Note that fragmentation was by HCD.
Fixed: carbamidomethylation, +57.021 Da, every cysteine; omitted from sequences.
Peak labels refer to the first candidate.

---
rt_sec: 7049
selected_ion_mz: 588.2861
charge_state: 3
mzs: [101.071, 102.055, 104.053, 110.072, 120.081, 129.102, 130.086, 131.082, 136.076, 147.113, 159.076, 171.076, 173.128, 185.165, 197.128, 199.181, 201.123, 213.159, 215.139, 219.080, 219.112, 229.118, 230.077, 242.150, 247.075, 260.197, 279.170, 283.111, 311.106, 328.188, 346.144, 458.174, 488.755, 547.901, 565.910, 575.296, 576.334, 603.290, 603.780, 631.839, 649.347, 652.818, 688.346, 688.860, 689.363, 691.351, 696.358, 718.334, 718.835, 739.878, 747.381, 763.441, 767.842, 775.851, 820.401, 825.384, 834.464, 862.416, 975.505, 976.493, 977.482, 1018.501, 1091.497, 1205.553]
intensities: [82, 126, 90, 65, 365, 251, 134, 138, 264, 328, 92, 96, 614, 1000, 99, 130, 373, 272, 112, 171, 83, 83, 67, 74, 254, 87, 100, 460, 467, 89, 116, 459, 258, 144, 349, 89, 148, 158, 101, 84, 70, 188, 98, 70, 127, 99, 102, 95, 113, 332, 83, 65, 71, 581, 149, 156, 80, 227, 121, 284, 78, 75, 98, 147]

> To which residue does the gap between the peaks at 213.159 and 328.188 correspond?
Between the peaks lies a gap of 115.029, matching aspartate (D), for which the residue mass is 115.027.

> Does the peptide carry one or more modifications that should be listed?
Negative.

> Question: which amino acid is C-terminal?
Lysine, K.

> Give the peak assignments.
y1 (147.113), y4 (576.334), y5 (691.351), y6 (820.401), y8 (976.493), y8(2+) (488.755), y9 (1091.497), y10 (1205.553), y10(2+) (603.290), y11(2+) (652.818), y12(2+) (718.334), y13(2+) (775.851), y14(2+) (825.384), b2 (213.159), b3 (328.188), y1-H2O (129.102), y1-NH3 (130.086), a2 (185.165), internal VDM (346.144), imm(E) (102.055), imm(M) (104.053), y12(2+)+i (718.835)

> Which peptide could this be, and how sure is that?
LVDMVNDGVEDLRCK
Confidence in the match: 0.99
Other candidates: none

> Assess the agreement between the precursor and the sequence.
Expected m/z 588.2869; deviation -1.4 ppm.

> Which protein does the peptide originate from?
Glutathione S-transferase P (GSTP1, P09211), residues 89 to 103.

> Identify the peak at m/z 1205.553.
m/z 1205.553 is due to y10, that is, the last 10 residues (NDGVEDLRCK), charge 1+.